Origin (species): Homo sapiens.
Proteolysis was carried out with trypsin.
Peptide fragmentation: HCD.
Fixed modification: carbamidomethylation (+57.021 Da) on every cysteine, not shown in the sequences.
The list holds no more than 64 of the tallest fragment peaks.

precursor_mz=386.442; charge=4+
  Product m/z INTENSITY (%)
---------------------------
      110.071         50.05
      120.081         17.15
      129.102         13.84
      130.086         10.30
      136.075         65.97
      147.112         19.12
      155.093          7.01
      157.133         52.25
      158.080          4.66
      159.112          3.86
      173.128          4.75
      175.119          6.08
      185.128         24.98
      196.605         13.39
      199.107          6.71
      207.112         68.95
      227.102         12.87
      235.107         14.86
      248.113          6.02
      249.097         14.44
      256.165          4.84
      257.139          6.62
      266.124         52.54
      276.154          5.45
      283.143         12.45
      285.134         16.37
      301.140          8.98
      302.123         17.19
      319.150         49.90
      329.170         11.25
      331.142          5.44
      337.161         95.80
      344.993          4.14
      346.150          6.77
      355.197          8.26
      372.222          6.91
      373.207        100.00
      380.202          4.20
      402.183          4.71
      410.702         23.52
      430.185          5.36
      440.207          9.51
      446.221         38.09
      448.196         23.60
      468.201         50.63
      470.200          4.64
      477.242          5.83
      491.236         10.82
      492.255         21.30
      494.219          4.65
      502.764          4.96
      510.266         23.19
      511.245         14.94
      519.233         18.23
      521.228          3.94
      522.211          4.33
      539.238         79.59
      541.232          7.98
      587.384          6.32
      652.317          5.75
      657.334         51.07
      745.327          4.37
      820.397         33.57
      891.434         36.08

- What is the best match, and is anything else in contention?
  HQAMAIAYFHPQ(deam)K (99%)

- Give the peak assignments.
  y1 = 147.11, y2 = 276.15, y3 = 373.21, y4 = 510.27, y5 = 657.33, y5++ = 329.17, y6 = 820.40, y6++ = 410.70, y7 = 891.43, y7++ = 446.22, y8++ = 502.76, b2 = 266.12, b3 = 337.16, b4 = 468.20, b5 = 539.24, b6 = 652.32, y1-H2O = 129.10, y1-NH3 = 130.09, y3-H2O = 355.20, y4-H2O = 492.26, b2-H2O = 248.11, b2-NH3 = 249.10, b3-H2O = 319.15, b5-H2O = 521.23, b5-NH3 = 522.21, a4 = 440.21, a5 = 511.25, int AI-CO = 157.13, int AI = 185.13, int PQ(deam)-CO = 199.11, int AY-CO = 207.11, int PQ(deam) = 227.10, int AY = 235.11, int AIA = 256.17, int FH-CO = 257.14, int FH = 285.13, int QAM = 331.14, int YFH = 448.20, int AYFH = 519.23, Imm-H = 110.07, Imm-F = 120.08, Imm-Y = 136.08

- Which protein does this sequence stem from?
  tRNA (uracil-5-)-methyltransferase homolog A (TRMT2A, Q8IZ69), residues 324 to 336.

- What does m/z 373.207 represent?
  m/z 373.207 is assigned as y3, that is, the last 3 residues (PQK), charge 1+.